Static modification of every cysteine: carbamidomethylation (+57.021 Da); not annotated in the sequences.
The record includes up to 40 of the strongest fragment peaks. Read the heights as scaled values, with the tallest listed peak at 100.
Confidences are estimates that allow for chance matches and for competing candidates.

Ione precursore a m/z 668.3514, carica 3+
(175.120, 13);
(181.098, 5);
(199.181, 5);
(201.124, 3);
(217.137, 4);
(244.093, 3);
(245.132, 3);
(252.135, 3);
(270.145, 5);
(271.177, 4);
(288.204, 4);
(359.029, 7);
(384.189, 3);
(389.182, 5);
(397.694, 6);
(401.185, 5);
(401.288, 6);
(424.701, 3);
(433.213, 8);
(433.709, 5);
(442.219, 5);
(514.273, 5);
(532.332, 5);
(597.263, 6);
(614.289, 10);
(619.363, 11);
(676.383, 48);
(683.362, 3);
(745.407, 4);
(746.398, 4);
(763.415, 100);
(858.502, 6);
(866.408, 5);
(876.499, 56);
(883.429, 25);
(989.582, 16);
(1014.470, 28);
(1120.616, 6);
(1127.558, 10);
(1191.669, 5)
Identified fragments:
175.120  y1
288.204  y2
401.288  y3
532.332  y4
619.363  y5
676.383  y6
763.415  y7
876.499  y8
989.582  y9
1120.616  y10
1191.669  y11
614.289  b6
883.429  b9
442.219  b9++
1014.470  b10
1127.558  b11
271.177  y2-NH3
745.407  y7-H2O
597.263  b6-NH3
397.694  b8-H2O++
866.408  b9-NH3
433.213  b9-H2O++
433.709  b9-NH3++
201.124  internal LS
217.137  internal ML-CO
244.093  internal DQ
245.132  internal ML
252.135  internal PTA-H2O
270.145  internal PTA
384.189  internal ANPT
401.185  internal PTAM
514.273  internal PTAML
Interpretation: GKDQANPTAMLLSGSMLLR, high
Formula: C84H147N25O27S2; Monoisotopic mass: 2002.0340 Da; Error: -0.8 ppm; Backbone bonds with an ion: 12 of 18; From protein: Isocitrate dehydrogenase [NAD] subunit 1, mitochondrial (FUG_LOCUS18700, A0A2H3GY98); Organism: Gibberella zeae; Observed mass: 2002.032 Da; Residues whose order the peaks leave open: G1-N6, P7-T8

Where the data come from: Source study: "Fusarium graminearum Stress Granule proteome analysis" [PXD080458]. Source species: Fusarium graminearum. Recorded for this sample: extract: stress granule-enriched fraction. The peptides come from proteins digested with trypsin. Spectra were acquired on Q Exactive.